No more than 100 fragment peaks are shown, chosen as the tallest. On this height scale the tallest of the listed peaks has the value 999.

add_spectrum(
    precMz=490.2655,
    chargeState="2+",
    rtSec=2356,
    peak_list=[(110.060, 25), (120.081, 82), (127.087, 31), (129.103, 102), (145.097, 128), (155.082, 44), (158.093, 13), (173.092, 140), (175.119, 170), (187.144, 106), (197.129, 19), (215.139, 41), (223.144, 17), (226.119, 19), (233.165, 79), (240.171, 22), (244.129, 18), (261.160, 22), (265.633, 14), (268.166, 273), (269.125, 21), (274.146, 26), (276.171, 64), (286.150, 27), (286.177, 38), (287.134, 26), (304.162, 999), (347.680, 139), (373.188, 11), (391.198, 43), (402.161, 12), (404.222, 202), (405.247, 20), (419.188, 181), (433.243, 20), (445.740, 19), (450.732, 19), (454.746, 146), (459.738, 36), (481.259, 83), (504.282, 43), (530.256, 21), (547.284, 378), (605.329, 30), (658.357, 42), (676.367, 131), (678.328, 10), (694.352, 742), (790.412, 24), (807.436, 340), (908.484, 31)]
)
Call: ATLFKDER - 99%
Modifications: none
Matched intensity: 94%
Protein's organism: Homo sapiens
Precursor neutral mass: 978.516 Da
Interpreted peaks: 175.119 [y1], 304.162 [y2], 419.188 [y3], 547.284 [y4], 274.146 [y4(2+)], 694.352 [y5], 347.680 [y5(2+)], 807.436 [y6], 404.222 [y6(2+)], 908.484 [y7], 454.746 [y7(2+)], 173.092 [b2], 286.177 [b3], 433.243 [b4], 676.367 [b6], 158.093 [y1-NH3], 286.150 [y2-H2O], 287.134 [y2-NH3], 402.161 [y3-NH3], 530.256 [y4-NH3], 265.633 [y4-NH3(2+)], 790.412 [y6-NH3], 445.740 [y7-H2O(2+)], 155.082 [b2-H2O], 268.166 [b3-H2O], 658.357 [b6-H2O], 145.097 [a2], 405.247 [a4], 481.259 [prec-H2O(2+)], 187.144 [TL-CO internal], 197.129 [TL-H2O internal], 215.139 [TL internal], 233.165 [LF-CO internal], 244.129 [KD internal], 261.160 [LF internal], 276.171 [FK internal], 391.198 [FKD internal], 504.282 [LFKD internal], 120.081 [imm. F]

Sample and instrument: Sample: Homo sapiens. Precursors were fragmented using HCD.